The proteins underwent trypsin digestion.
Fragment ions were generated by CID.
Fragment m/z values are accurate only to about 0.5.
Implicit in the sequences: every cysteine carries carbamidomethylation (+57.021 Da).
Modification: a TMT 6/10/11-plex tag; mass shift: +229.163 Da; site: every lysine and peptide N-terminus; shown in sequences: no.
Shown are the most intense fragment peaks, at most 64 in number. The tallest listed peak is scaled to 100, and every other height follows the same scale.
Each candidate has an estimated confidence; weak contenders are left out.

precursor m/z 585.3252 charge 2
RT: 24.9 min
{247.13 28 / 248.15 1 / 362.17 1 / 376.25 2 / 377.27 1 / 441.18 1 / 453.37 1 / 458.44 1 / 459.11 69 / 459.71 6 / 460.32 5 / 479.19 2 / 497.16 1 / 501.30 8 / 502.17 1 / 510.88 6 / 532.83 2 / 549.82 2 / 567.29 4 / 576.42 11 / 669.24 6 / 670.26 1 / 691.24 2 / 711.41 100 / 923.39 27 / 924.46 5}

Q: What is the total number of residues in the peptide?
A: It contains 9 residues.

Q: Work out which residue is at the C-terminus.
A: It is methionine (M).

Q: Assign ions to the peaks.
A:
247.13 → y2
362.17 → y3
459.11 → y4
669.24 → y6
501.30 → b3
711.41 → b5
923.39 → b7
441.18 → y4-H2O
576.42 → precursor-H2O 2+
502.17 → b3 isotope
670.26 → y6 isotope
924.46 → b7 isotope

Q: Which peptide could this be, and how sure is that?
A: VATPLPDPM, 0.99

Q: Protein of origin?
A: Desmoglein-2 (DSG2, Q14126), residues 920 to 928.

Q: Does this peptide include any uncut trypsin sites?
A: Count: 0.

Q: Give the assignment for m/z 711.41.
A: m/z 711.41 represents b5, namely the first 5 residues (VATPL), charge 1+.

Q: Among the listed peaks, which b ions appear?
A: b3, b5 and b7.